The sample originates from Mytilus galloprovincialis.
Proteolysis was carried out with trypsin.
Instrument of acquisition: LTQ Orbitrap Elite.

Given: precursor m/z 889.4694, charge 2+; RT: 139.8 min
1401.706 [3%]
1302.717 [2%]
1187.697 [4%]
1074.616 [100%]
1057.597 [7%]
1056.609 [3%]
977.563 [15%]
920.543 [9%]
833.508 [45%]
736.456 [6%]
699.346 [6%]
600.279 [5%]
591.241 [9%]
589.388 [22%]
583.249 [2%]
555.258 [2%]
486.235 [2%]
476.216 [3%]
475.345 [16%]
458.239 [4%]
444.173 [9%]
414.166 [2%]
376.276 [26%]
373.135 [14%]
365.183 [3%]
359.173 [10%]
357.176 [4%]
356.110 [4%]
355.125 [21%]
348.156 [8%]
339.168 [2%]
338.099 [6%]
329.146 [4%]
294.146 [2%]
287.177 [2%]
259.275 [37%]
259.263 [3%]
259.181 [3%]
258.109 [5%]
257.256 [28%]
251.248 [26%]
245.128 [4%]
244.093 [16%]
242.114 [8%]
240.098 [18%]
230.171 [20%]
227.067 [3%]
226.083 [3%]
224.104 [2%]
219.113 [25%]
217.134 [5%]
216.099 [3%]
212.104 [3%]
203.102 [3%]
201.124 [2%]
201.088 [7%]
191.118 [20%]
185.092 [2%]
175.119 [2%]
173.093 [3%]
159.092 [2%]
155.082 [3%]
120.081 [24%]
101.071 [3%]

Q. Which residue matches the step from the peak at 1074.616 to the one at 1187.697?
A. The step is 113.081; leucine or isoleucine (L/I) has residue mass 113.084 and matches it.

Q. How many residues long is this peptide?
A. Peptide length = 14 residues.

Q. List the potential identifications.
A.
  FAEQDIPGSPFNVK(tmt) [confident, 99%]

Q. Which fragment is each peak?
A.
| m/z | ion |
|---|---|
| 376.276 | y1 |
| 475.345 | y2 |
| 589.388 | y3 |
| 736.456 | y4 |
| 833.508 | y5 |
| 920.543 | y6 |
| 977.563 | y7 |
| 1074.616 | y8 |
| 1187.697 | y9 |
| 1302.717 | y10 |
| 219.113 | b2 |
| 348.156 | b3 |
| 476.216 | b4 |
| 591.241 | b5 |
| 1056.609 | y8-H2O |
| 1057.597 | y8-NH3 |
| 191.118 | a2 |
| 155.082 | PG internal |
| 173.093 | AE-CO internal |
| 185.092 | SP internal |
| 201.088 | AE internal |
| 216.099 | QD-CO internal |
| 217.134 | PF-CO internal |
| 224.104 | PGS-H2O internal |
| 240.098 | EQ-H2O internal |
| 242.114 | PGS internal |
| 244.093 | QD internal |
| 245.128 | PF internal |
| 258.109 | EQ internal |
| 329.146 | AEQ internal |
| 339.168 | PGSP internal |
| 355.125 | EQD-H2O internal |
| 357.176 | QDI internal |
| 359.173 | PFN internal |
| 373.135 | EQD internal |
| 444.173 | AEQD internal |
| 458.239 | PFNV internal |
| 486.235 | PGSPF internal |
| 600.279 | PGSPFN internal |
| 101.071 | Q immonium |
| 120.081 | F immonium |
| 230.171 | intact tag |